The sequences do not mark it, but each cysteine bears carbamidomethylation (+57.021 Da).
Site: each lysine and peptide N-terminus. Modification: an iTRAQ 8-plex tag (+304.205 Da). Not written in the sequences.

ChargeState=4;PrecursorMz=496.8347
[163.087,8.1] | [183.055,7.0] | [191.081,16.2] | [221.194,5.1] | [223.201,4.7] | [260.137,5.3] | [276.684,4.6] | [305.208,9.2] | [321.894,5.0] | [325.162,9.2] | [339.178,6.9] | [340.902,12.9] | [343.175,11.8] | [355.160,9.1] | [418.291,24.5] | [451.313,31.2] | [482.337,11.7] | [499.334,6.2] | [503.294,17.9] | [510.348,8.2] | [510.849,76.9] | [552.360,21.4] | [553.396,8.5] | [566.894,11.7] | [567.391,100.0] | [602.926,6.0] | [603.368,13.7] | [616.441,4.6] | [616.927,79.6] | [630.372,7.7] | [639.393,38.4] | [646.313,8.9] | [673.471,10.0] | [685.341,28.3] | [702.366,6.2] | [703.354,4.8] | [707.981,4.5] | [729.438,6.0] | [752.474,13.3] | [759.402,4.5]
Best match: ILKGLVISTK (confidence 0.99)
Elemental formula: C71[13C]21H166N21[15N]3O22
Share of listed intensity explained: 63%
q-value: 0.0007
Taxon: Phaeodactylum tricornutum
Peak labels: 451.313 -> y1 | 552.360 -> y2 | 276.684 -> y2++ | 639.393 -> y3 | 752.474 -> y4 | 418.291 -> b1 | 482.337 -> b3++ | 510.849 -> b4++ | 567.391 -> b5++ | 616.927 -> b6++ | 673.471 -> b7++ | 707.981 -> b8-H2O++ | 305.208 -> tag ion

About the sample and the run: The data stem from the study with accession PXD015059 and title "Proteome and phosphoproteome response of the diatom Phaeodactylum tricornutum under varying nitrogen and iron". Material from Phaeodactylum tricornutum was analysed. Trypsin digestion, iTRAQ 8-plex labelling, fractionation, IMAC phosphopeptide enrichment for phospho runs, LC-MS/MS on LTQ Orbitrap Velos or Velos Pro. Experimental condition: material: cells. enzyme=trypsin. Which instrument? LTQ Orbitrap Velos.